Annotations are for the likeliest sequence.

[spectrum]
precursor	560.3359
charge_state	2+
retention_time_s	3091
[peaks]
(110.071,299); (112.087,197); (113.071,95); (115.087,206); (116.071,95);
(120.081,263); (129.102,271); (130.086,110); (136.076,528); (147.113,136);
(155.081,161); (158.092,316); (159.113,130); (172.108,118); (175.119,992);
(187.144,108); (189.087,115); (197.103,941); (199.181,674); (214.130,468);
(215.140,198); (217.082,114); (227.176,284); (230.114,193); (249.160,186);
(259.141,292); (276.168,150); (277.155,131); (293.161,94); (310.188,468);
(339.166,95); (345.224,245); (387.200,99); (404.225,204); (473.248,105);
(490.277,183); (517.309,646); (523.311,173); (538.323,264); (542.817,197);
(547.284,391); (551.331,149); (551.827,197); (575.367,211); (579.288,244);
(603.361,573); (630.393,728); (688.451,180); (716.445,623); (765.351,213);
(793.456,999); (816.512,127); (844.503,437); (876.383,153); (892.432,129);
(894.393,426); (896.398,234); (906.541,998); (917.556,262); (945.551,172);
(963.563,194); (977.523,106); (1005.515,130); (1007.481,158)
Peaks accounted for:
175.119  y1+
276.168  y2+
404.225  y3+
517.309  y4+
630.393  y5+
793.456  y6+
906.541  y7+
214.130  b2+
490.277  b4+
603.361  b5+
716.445  b6+
844.503  b7+
945.551  b8+
158.092  y1-NH3+
259.141  y2-NH3+
387.200  y3-NH3+
523.311  y8-NH3++
197.103  b2-NH3+
310.188  b3-NH3+
473.248  b4-NH3+
575.367  a5+
688.451  a6+
816.512  a7+
917.556  a8+
551.331  parent-H2O++
551.827  parent-NH3++
199.181  int IL-CO
227.176  int IL
230.114  int QT
249.160  int LY-CO
277.155  int LY
112.087  immonium R-NH3
136.076  immonium Y
Potential peptides:
1) GRLYILQTR - firm
Modified residues: none
Monoisotopic mass: 1118.6560 Da
Mass error: +1.1 ppm
Explained intensity: 69%
Cleavages seen: 7 of 8
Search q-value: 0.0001
Organism: Dehalobacter restrictus
Neutral mass: 1118.657 Da
Order not shown by the fragments: G1-R2

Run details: Sample from Dehalobacter restrictus. The digestion used trypsin. The measurements used Orbitrap Exploris 480 as the mass spectrometer and HCD for fragmentation.